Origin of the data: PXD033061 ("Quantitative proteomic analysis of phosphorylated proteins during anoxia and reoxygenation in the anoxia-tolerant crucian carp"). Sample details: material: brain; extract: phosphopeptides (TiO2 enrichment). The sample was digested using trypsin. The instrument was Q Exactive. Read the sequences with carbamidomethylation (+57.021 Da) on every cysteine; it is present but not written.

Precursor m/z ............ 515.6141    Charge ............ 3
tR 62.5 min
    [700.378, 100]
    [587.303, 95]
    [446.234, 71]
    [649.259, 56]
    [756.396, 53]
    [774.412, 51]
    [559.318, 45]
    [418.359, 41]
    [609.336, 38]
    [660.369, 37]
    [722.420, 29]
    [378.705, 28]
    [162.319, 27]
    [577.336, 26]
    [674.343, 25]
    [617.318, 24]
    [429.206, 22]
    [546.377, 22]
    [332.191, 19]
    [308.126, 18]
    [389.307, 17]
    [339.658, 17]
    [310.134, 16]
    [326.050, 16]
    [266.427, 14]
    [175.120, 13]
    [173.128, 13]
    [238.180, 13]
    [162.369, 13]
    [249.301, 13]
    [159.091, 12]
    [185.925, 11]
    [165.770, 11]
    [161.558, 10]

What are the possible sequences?
#1 KSIEELANTLNNAK [0.99]

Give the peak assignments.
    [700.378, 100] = b6
    [587.303, 95] = b5
    [446.234, 71] = y4
    [649.259, 56] = ?
    [756.396, 53] = y7-H2O
    [774.412, 51] = y7
    [559.318, 45] = y5
    [418.359, 41] = ?
    [609.336, 38] = ?
    [660.369, 37] = y6
    [722.420, 29] = ?
    [378.705, 28] = y7-H2O 2+
    [162.319, 27] = ?
    [577.336, 26] = ?
    [674.343, 25] = ?
    [617.318, 24] = ?
    [429.206, 22] = y4-NH3
    [546.377, 22] = ?
    [332.191, 19] = y3
    [308.126, 18] = ?
    [389.307, 17] = ?
    [339.658, 17] = ?
    [310.134, 16] = ?
    [326.050, 16] = ?
    [266.427, 14] = ?
    [175.120, 13] = ?
    [173.128, 13] = ?
    [238.180, 13] = ?
    [162.369, 13] = ?
    [249.301, 13] = ?
    [159.091, 12] = ?
    [185.925, 11] = ?
    [165.770, 11] = ?
    [161.558, 10] = ?

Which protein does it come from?
Triosephosphate isomerase (LOC113059957, A0A6P6LIN3, Carassius auratus), residues 19 to 32; the same sequence is also encoded elsewhere (other genes: 1).

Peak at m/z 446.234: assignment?
The identity of the m/z 446.234 peak is y4: the last 4 residues (NNAK), charge 1+.

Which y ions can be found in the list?
y3, y4, y5, y6 and y7.